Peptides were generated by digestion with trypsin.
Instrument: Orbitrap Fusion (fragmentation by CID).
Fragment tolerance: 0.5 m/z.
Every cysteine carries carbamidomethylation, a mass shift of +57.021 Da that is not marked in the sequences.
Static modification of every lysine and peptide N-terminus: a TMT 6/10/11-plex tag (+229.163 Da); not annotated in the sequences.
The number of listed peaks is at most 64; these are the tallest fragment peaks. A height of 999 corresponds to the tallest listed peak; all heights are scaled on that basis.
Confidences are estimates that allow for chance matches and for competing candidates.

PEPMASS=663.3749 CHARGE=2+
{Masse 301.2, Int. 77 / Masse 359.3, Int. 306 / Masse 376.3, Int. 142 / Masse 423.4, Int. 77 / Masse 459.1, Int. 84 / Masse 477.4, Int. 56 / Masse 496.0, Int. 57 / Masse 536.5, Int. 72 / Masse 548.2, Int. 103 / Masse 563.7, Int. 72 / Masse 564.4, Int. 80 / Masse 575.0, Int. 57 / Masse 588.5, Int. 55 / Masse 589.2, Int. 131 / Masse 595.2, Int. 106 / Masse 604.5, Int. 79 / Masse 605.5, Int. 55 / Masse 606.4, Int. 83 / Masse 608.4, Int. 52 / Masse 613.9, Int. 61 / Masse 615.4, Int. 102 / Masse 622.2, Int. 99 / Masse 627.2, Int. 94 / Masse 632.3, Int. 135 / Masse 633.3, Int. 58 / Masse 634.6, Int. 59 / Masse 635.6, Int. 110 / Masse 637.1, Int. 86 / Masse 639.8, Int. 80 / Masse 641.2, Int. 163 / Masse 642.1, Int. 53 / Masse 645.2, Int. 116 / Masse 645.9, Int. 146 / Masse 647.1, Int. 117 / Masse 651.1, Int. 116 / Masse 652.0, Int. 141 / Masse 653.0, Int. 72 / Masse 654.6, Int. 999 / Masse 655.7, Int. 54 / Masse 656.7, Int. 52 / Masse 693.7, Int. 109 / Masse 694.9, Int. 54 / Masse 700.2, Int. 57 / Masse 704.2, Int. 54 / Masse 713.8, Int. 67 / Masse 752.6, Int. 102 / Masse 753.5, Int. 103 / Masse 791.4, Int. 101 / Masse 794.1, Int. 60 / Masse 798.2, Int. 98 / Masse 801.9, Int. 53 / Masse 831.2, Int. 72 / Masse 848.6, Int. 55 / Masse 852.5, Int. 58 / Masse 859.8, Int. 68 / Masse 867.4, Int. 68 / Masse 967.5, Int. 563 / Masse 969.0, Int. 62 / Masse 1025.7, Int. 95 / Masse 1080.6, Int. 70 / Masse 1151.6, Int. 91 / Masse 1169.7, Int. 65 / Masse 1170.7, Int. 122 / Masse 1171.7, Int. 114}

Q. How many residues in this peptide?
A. Residue count: 10.

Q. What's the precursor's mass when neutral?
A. 1324.735 Da, i.e. (m/z − 1.00728) × 2.

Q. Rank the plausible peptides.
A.
1. AGTFFVDLAR (confidence 0.99)

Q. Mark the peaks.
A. {"precursor-18(2+)": 654.6, "b7": 967.5, "y3": 359.3, "b5": 753.5, "y9": 1025.7, "b9": 1151.6, "b3": 459.1, "b4": 606.4, "b1": 301.2, "b8": 1080.6, "y7": 867.4, "b6": 852.5, "b4-18": 588.5}